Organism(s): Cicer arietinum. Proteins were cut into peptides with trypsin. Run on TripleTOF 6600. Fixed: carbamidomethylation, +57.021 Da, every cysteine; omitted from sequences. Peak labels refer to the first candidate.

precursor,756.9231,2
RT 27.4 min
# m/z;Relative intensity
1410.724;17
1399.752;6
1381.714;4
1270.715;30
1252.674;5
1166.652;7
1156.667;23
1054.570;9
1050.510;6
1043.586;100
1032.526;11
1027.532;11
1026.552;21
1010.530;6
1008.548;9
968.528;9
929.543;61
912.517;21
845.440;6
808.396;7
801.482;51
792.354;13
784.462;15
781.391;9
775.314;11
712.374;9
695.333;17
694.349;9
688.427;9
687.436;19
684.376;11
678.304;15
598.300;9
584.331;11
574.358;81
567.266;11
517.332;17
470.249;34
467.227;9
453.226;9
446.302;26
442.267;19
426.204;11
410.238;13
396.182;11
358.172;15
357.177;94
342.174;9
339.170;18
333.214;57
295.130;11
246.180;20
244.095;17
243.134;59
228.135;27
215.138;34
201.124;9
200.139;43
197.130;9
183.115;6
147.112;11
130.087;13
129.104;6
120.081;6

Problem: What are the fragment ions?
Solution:
| m/z | ion |
|---|---|
| 147.112 | y1 |
| 246.180 | y2 |
| 333.214 | y3 |
| 446.302 | y4 |
| 517.332 | y5 |
| 574.358 | y6 |
| 687.436 | y7 |
| 801.482 | y8 |
| 929.543 | y9 |
| 1043.586 | y10 |
| 1156.667 | y11 |
| 1270.715 | y12 |
| 1399.752 | y13 |
| 243.134 | b2 |
| 357.177 | b3 |
| 712.374 | b6 |
| 129.104 | y1-H2O |
| 130.087 | y1-NH3 |
| 784.462 | y8-NH3 |
| 912.517 | y9-NH3 |
| 1026.552 | y10-NH3 |
| 339.170 | b3-H2O |
| 694.349 | b6-H2O |
| 695.333 | b6-NH3 |
| 808.396 | b7-H2O |
| 1050.510 | b10-NH3 |
| 215.138 | a2 |
| 200.139 | internal NL-CO |
| 201.124 | internal LS |
| 228.135 | internal NL |
| 244.095 | internal EN |

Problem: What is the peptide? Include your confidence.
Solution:
#1 IENLNQNIGALSVK (0.99)

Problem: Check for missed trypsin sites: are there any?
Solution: No, none.